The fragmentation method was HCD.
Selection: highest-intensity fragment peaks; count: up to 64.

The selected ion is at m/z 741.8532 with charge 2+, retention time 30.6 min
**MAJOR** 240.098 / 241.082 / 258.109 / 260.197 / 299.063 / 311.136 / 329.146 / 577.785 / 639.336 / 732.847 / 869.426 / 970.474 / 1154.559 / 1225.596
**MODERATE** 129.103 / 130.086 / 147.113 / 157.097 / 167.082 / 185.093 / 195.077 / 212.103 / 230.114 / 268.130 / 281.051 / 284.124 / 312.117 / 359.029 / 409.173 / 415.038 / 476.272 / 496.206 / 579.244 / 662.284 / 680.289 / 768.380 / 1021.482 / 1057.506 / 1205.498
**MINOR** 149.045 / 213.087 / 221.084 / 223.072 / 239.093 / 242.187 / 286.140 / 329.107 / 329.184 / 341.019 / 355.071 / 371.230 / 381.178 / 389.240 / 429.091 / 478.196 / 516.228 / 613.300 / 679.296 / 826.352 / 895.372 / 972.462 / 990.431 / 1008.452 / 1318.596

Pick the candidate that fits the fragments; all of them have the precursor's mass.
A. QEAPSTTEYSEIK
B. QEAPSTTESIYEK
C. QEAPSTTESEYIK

QEAPSTTEYSEIK, candidate A. The b and y ions that match come to 15 for A, 12 for B and 13 for C.

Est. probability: 0.99
Peak identities: 147.113 -> y1, 260.197 -> y2, 389.240 -> y3, 476.272 -> y4, 639.336 -> y5, 768.380 -> y6, 869.426 -> y7, 970.474 -> y8, 1057.506 -> y9, 1154.559 -> y10, 577.785 -> y10++, 1225.596 -> y11, 613.300 -> y11++, 258.109 -> b2, 329.146 -> b3, 129.103 -> y1-H2O, 130.086 -> y1-NH3, 242.187 -> y2-H2O, 371.230 -> y3-H2O, 240.098 -> b2-H2O, 241.082 -> b2-NH3, 311.136 -> b3-H2O, 312.117 -> b3-NH3, 409.173 -> b4-NH3, 496.206 -> b5-NH3, 826.352 -> b8-H2O, 1205.498 -> b11-H2O, 230.114 -> a2, 732.847 -> p-H2O++, 157.097 -> internal PS-CO, 167.082 -> internal PS-H2O, 185.093 -> internal PS, 268.130 -> internal PST-H2O, 286.140 -> internal PST, 516.228 -> internal PSTTE, 679.296 -> internal PSTTEY